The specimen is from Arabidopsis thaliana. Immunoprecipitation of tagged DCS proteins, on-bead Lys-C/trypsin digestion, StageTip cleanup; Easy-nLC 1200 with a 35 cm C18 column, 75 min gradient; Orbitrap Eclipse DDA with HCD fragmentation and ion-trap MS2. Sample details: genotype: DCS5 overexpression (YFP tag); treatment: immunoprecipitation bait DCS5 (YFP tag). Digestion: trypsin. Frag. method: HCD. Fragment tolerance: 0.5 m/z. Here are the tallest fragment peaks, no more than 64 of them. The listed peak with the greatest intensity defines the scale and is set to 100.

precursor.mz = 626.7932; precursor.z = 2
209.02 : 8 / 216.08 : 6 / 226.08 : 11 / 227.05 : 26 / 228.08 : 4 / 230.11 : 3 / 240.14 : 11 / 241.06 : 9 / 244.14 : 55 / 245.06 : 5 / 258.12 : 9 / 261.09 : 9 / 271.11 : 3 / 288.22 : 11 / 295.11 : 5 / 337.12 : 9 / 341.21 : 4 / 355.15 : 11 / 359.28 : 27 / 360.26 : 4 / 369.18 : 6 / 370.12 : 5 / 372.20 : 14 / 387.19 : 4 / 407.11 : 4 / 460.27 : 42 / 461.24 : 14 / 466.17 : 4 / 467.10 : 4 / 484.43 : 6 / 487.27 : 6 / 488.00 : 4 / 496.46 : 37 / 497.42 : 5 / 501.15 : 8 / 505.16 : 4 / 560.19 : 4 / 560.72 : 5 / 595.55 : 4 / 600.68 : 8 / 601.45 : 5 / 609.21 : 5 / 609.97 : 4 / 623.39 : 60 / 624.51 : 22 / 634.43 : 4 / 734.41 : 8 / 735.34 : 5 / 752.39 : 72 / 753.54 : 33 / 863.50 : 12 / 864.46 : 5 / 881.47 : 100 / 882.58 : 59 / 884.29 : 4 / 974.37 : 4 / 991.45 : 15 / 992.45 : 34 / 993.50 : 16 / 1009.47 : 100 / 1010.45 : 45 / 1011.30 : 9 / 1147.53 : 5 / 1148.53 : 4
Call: DQQEEYTALR
Est. probability: 99%
Mods: none | Theoretical neutral mass: 1251.5731 Da | Mass error: -1.0 ppm | Share of listed intensity explained: 81% | Bonds covered: 7 of 9 | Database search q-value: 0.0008 | Protein match: Small ribosomal subunit protein uS2c (rps2, P56797) | Neutral mass: 1251.572 Da
Peaks accounted for: 216.08 [a2+] | 226.08 [b2-H2O+] | 227.05 [b2-NH3+] | 244.14 [b2+] | 271.11 [y2-NH3+] | 288.22 [y2+] | 341.21 [y3-H2O+] | 355.15 [b3-NH3+] | 359.28 [y3+] | 360.26 [y3+ isotope] | 372.20 [b3+] | 460.27 [y4+] | 461.24 [y4+ isotope] | 496.46 [y8-H2O++] | 501.15 [b4+] | 623.39 [y5+] | 624.51 [y5+ isotope] | 734.41 [y6-H2O+] | 752.39 [y6+] | 753.54 [y6+ isotope] | 863.50 [y7-H2O+] | 881.47 [y7+] | 882.58 [y7+ isotope] | 991.45 [y8-H2O+] | 992.45 [y8-NH3+] | 993.50 [y8-NH3+ isotope] | 1009.47 [y8+] | 1010.45 [y8+ isotope]